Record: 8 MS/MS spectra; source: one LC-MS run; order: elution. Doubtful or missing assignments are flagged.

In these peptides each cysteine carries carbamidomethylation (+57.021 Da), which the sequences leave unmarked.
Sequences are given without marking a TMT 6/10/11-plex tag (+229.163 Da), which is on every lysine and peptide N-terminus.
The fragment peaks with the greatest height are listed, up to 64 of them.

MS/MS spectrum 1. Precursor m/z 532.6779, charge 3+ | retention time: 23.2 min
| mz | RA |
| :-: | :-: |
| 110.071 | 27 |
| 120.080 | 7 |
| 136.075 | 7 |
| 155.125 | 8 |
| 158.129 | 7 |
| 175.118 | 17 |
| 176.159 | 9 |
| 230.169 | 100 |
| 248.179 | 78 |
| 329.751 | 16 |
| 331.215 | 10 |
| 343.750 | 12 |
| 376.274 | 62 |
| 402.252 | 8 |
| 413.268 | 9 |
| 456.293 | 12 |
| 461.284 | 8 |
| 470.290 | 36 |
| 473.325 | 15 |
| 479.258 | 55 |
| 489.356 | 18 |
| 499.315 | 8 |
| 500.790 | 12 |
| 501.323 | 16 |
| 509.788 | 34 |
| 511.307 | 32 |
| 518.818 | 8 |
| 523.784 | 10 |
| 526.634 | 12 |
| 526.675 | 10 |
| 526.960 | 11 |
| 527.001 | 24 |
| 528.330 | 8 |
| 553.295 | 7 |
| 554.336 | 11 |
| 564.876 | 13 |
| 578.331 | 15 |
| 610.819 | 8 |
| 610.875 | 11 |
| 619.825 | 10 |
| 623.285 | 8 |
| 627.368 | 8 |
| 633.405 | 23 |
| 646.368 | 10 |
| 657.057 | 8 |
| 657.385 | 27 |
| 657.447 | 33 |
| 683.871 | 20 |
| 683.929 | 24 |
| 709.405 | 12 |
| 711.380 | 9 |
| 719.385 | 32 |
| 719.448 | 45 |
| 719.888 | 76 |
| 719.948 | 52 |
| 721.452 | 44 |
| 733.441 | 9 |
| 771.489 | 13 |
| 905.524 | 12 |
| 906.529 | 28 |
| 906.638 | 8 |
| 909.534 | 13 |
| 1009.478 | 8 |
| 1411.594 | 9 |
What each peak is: 376.274 (y1), 489.356 (y2), 657.447 (y4), 771.489 (y5), 564.876 (y6++), 633.405 (y7++), 331.215 (b1), 413.268 (b3++), 470.290 (b4++), 518.818 (b5++), 554.336 (b6++), 610.875 (b7++), 461.284 (b4-H2O++), 526.675 (parent-H2O+++), 527.001 (parent-NH3+++), 110.071 (imm. H), 230.169 (whole tag)
Best hit: THKNPALK, near certain, 99%
Calculated mass: 1595.0127 Da | Cleavages seen: 7 of 7 | Protein match: Adenylyl cyclase-associated protein (CAP1, A0ABI8AJ08)

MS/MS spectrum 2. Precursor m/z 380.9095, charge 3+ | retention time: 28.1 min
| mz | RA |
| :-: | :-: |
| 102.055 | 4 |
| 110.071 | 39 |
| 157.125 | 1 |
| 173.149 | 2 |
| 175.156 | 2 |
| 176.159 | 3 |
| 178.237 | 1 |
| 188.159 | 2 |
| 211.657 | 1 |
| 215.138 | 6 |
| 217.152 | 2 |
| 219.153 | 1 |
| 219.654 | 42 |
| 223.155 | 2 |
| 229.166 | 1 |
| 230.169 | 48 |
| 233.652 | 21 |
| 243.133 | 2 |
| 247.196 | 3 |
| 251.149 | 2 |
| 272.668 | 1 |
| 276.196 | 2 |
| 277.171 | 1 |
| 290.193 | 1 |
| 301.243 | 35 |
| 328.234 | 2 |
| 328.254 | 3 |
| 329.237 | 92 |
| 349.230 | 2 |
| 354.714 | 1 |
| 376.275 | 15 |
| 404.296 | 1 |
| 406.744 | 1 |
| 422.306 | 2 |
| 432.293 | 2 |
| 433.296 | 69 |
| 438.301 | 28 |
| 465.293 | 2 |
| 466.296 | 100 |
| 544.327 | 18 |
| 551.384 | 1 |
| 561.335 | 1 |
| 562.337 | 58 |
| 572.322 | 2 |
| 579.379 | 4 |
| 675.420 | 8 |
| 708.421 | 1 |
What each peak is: 376.275 (y1), 433.296 (y2), 217.152 (y2++), 708.421 (b5), 230.169 (whole tag)
Best hit: LNPPGGK, likely, 65%

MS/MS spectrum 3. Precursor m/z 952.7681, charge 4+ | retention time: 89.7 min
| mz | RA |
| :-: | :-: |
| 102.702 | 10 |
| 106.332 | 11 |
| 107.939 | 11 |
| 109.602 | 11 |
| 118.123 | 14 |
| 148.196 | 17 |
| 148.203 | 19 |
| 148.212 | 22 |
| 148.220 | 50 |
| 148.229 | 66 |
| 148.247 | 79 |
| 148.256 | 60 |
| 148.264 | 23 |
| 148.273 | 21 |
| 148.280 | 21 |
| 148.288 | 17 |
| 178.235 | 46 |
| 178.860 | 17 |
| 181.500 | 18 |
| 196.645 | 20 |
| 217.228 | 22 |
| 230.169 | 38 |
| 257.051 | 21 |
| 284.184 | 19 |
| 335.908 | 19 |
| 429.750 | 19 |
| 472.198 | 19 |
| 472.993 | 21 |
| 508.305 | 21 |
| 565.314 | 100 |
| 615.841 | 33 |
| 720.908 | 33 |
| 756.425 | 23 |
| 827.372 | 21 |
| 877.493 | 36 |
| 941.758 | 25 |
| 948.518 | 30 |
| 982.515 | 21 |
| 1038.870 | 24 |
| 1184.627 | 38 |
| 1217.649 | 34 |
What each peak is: 1184.627 (y17++), 565.314 (b6++), 615.841 (b7++), 720.908 (b9++), 756.425 (b10++), 877.493 (b12++), 948.518 (parent-NH3++++), 230.169 (whole tag)
Best hit: ENKPSDTPLALESTNTEKETSLEETK, toss-up, 60%

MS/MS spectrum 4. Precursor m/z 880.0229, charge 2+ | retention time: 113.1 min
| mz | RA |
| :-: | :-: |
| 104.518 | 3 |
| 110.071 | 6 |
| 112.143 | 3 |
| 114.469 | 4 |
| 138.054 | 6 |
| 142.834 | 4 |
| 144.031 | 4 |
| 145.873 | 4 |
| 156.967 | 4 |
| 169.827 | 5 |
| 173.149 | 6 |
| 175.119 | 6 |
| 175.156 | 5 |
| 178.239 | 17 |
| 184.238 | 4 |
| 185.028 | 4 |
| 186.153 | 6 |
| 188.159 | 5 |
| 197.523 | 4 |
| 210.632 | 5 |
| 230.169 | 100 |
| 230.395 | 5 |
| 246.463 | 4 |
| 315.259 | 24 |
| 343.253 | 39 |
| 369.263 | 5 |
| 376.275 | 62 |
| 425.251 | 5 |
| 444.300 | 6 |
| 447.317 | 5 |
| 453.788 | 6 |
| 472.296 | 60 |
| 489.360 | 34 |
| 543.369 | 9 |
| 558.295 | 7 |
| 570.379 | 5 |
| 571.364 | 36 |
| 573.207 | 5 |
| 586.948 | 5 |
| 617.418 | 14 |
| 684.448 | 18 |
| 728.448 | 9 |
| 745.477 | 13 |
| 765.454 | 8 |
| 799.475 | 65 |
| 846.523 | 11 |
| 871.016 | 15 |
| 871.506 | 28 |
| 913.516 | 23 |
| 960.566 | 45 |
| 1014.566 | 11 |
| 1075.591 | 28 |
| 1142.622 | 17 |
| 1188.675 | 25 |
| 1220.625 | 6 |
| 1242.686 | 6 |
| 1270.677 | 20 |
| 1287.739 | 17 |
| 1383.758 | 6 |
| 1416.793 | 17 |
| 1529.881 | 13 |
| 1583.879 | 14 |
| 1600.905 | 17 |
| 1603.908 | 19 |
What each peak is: 376.275 (y1), 489.360 (y2), 617.418 (y3), 745.477 (y4), 846.523 (y5), 960.566 (y6), 1075.591 (y7), 1188.675 (y8), 1287.739 (y9), 1416.793 (y10), 343.253 (b1), 472.296 (b2), 571.364 (b3), 684.448 (b4), 799.475 (b5), 913.516 (b6), 1014.566 (b7), 1142.622 (b8), 1270.677 (b9), 1383.758 (b10), 728.448 (y4-NH3), 315.259 (a1), 444.300 (a2), 543.369 (a3), 1242.686 (a9), 871.016 (parent-H2O++), 871.506 (parent-NH3++), 230.169 (whole tag)
Best hit: IEVLDNTQQLK, near certain, 99%
Calculated mass: 1758.0293 Da | Cleavages seen: 10 of 10 | Protein match: phenylalanine 4-monooxygenase (PAH, A0ABI7Y261)

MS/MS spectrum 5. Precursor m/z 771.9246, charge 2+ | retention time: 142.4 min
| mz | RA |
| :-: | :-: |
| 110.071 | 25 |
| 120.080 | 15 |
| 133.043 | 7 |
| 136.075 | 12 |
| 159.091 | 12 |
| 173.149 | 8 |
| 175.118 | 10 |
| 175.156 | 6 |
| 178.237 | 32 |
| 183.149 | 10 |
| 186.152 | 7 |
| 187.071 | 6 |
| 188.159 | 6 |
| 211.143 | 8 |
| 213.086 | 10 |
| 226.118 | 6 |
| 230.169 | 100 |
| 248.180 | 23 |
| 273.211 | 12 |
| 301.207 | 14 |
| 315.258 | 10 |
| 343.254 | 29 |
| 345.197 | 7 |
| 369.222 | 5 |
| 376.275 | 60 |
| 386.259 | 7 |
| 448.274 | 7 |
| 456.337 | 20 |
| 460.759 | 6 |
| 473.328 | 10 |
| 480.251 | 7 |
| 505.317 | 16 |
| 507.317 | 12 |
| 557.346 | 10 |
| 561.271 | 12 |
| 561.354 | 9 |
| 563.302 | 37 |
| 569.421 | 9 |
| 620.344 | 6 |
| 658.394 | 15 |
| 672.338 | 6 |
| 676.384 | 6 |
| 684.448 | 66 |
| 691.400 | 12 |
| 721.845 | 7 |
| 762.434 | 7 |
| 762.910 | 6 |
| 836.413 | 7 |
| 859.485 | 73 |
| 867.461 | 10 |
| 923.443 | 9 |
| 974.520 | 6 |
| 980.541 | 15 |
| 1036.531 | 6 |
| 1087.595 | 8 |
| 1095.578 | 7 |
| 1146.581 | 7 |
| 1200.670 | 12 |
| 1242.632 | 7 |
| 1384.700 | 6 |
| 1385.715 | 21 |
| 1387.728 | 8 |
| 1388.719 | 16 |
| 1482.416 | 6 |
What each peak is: 376.275 (y1), 507.317 (y2), 867.461 (y5), 980.541 (y6), 1095.578 (y7), 1242.632 (y8), 301.207 (b1), 448.274 (b2), 563.302 (b3), 676.384 (b4), 836.413 (b5), 923.443 (b6), 1036.531 (b7), 273.211 (a1), 762.910 (parent-H2O++), 120.080 (imm. F), 133.043 (imm. C(cam)), 230.169 (whole tag)
Best hit: AFDICSLMK, near certain, 99%
Calculated mass: 1541.8352 Da | Cleavages seen: 8 of 8 | Protein match: Complement C5 (C5, A0ABI7X0N2)

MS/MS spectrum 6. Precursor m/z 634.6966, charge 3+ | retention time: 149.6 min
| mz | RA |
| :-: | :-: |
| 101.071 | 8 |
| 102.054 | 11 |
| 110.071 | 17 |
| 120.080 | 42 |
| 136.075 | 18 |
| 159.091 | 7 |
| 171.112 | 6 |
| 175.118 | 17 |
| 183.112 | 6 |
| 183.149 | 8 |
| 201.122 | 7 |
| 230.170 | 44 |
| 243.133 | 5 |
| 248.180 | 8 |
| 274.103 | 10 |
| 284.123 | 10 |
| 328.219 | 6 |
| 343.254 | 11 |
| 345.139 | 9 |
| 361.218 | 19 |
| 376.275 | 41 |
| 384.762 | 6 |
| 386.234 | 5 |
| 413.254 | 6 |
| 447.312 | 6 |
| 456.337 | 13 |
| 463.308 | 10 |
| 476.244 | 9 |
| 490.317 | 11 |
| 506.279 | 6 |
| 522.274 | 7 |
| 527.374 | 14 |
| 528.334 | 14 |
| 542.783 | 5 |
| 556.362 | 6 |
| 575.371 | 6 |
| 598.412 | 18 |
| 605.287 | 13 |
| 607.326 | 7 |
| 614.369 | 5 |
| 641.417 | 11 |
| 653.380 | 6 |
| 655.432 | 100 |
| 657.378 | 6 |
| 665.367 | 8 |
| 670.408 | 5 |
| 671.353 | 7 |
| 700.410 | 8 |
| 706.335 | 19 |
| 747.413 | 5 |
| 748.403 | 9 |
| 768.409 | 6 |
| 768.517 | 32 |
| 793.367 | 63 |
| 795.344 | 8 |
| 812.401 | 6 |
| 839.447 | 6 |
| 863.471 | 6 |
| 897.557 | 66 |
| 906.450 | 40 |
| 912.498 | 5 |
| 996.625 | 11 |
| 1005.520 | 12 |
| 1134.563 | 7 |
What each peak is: 175.118 (y1), 361.218 (y3), 476.244 (y4), 605.287 (y5), 706.335 (y6), 793.367 (y7), 906.450 (y8), 1005.520 (y9), 1134.563 (y10), 343.254 (b1), 456.337 (b2), 527.374 (b3), 598.412 (b4), 655.432 (b5), 768.517 (b6), 897.557 (b7), 996.625 (b8), 171.112 (internal GI), 183.112 (internal LS-H2O), 201.122 (internal LS), 243.133 (internal IE), 102.054 (imm. E), 230.170 (whole tag)
Best hit: ILAAGIEVLSTEDSVR, near certain, 99%
Calculated mass: 1901.0672 Da | Cleavages seen: 14 of 15 | Protein match: proline--tRNA ligase (PARS2, A0ABI7XYV7)

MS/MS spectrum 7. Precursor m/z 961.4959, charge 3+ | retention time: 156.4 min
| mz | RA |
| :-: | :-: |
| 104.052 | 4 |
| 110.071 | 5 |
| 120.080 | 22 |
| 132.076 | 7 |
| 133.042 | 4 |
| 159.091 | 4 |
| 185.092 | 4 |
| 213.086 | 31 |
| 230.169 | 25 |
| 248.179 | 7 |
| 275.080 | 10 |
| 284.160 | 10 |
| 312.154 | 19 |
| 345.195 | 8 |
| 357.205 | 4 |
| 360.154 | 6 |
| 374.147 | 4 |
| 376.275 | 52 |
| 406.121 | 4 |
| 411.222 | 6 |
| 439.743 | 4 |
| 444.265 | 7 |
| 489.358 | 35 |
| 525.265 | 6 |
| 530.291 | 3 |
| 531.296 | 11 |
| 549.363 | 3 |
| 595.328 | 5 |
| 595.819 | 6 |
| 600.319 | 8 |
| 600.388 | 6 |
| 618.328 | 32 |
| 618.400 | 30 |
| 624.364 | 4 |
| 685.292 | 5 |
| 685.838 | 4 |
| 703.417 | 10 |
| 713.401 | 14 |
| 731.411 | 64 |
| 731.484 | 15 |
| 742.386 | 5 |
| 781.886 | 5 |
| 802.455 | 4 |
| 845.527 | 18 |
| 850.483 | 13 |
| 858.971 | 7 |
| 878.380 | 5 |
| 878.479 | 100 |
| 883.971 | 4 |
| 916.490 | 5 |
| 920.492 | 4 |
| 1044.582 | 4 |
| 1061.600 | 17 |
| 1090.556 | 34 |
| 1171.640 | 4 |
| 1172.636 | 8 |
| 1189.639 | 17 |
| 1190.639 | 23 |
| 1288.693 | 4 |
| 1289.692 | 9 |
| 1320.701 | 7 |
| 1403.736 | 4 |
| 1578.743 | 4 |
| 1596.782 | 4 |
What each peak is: 376.275 (y1), 489.358 (y2), 618.400 (y3), 731.484 (y4), 845.527 (y5), 1061.600 (y7), 595.328 (y8++), 1320.701 (y9), 345.195 (b1), 444.265 (b2), 531.296 (b3), 618.328 (b4), 731.411 (b5), 878.479 (b6), 1090.556 (b8), 1288.693 (b10), 600.388 (y3-H2O), 1044.582 (y7-NH3), 1172.636 (y8-NH3), 600.319 (b4-H2O), 713.401 (b5-H2O), 703.417 (a5), 850.483 (a6), 185.092 (internal PD-CO), 213.086 (internal PD), 275.080 (internal NC), 312.154 (internal PDV), 360.154 (internal FPD), 374.147 (internal VNC), 406.121 (internal NCM), 411.222 (internal PDVV), 525.265 (internal PDVVN), 685.292 (internal PDVVNC), 104.052 (imm. M), 120.080 (imm. F), 133.042 (imm. C(cam)), 230.169 (whole tag)
Best hit: DVSSLFPDVVNCMQTDNLELK, near certain, 99%
Calculated mass: 2881.4607 Da | Cleavages seen: 16 of 20 | Protein match: AP complex subunit beta (AP2B1, A0ABI7YT77)

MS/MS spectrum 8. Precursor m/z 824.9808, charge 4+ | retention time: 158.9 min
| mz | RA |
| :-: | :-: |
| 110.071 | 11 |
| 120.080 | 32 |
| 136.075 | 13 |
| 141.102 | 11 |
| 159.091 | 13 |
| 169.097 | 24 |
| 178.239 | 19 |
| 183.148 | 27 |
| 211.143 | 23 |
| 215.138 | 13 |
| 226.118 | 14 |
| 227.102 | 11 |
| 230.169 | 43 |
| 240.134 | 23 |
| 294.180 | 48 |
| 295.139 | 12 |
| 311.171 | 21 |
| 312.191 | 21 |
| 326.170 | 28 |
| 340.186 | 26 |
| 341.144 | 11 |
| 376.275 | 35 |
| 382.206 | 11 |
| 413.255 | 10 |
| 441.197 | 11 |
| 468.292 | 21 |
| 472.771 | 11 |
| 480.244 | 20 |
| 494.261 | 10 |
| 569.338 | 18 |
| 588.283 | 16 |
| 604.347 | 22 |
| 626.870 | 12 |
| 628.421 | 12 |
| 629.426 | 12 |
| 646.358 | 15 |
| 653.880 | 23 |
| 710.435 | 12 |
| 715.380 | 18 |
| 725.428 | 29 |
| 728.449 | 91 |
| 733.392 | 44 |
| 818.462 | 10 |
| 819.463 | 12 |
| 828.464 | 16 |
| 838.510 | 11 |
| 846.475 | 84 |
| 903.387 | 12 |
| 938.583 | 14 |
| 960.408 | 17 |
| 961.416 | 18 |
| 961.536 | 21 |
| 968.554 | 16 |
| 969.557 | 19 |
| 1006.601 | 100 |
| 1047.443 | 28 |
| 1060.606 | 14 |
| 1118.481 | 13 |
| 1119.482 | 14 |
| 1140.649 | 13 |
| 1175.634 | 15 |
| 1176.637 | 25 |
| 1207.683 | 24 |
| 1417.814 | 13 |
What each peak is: 468.292 (y4), 569.338 (y5), 725.428 (y7), 838.510 (y8), 1006.601 (y10), 1417.814 (y15), 728.449 (b6), 938.583 (b8), 710.435 (b6-H2O), 1207.683 (b11-H2O), 226.118 (internal PAG), 294.180 (internal PPV), 340.186 (internal PLE), 230.169 (whole tag)
Best hit: VVGGSVPLEASVLVTIEPAGSVPALGVTPPVR, very likely, 90%
Calculated mass: 3295.8958 Da | Cleavages seen: 8 of 31 | Protein match: Heparan sulfate proteoglycan 2 (HSPG2, A0ABI8AJX6)

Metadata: Source species: Felis catus. Experimental condition: material: kidney cortex. Peptides were produced with trypsin as the protease. Instrument used: Orbitrap Fusion Lumos.